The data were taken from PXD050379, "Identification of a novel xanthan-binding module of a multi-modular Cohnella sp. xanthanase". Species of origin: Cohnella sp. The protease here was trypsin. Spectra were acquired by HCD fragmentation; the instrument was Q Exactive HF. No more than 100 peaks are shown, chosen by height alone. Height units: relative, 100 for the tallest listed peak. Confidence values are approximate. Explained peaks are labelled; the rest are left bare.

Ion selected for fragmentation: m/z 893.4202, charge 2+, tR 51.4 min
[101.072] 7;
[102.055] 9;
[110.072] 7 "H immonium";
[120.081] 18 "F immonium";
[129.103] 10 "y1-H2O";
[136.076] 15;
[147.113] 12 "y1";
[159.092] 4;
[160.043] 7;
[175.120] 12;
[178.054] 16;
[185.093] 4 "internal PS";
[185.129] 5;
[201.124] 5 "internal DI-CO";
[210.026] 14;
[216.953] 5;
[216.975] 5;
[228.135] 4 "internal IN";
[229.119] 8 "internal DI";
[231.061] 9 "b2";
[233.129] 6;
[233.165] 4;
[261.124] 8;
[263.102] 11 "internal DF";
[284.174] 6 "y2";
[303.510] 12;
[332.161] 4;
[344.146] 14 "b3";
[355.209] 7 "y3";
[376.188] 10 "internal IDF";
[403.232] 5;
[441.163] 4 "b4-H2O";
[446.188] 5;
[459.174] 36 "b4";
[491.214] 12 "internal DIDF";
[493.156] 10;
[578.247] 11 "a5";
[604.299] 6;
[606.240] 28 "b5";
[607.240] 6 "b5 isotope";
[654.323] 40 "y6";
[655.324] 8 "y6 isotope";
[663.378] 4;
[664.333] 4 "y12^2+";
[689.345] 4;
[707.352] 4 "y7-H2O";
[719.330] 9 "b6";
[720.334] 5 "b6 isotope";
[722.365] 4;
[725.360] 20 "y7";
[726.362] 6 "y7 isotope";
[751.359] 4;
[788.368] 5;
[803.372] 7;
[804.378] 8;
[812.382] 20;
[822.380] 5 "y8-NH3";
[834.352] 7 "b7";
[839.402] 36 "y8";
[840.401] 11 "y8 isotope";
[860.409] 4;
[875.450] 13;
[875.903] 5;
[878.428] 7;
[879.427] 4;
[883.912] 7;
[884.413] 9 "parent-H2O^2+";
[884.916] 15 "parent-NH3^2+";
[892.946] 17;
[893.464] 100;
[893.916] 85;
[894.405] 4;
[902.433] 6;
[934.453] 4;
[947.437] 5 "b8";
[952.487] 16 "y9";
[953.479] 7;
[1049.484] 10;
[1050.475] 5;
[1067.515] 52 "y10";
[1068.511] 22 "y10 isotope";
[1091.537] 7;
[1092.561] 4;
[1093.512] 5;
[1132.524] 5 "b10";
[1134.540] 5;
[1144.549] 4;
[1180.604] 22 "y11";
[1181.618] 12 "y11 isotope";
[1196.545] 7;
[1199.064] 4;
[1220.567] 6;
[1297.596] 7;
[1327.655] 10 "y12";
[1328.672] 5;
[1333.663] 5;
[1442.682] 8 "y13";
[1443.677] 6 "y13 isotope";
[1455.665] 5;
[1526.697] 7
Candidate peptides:
* DDIDFIDINAPSDAHK, probability 99%
PTMs: none | Elemental formula: C77H116N20O29 | Bond coverage: 12 of 15 | Protein: Gfo/Idh/MocA family oxidoreductase (KB449_19400, A0ABT6TK90) | Location: 64-79 | Order not shown by the fragments: P11-D13